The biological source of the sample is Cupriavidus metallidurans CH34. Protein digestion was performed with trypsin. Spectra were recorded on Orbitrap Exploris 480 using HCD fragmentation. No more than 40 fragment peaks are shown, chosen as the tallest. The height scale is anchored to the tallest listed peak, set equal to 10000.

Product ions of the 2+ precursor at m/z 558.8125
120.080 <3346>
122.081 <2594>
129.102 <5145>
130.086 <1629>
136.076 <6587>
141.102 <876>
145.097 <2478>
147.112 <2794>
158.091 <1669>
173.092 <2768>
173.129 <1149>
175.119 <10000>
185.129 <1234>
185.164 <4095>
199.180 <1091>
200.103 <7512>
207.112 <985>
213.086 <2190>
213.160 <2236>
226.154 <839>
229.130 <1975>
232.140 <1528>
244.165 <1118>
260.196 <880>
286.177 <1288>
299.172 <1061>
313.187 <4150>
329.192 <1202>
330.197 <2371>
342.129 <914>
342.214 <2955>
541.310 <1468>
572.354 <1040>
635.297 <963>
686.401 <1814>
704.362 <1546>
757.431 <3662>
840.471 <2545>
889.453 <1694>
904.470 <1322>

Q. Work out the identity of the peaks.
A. 158.09 (y1-NH3) | 175.12 (y1) | 185.16 (a2) | 213.16 (b2) | 232.14 (y2) | 572.35 (y5) | 686.40 (y6) | 757.43 (y7) | 840.47 (y8-CH4SO) | 904.47 (y8)

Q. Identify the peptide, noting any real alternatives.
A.
* VLM[Oxidation]ANQLVGR [near certain, 99%]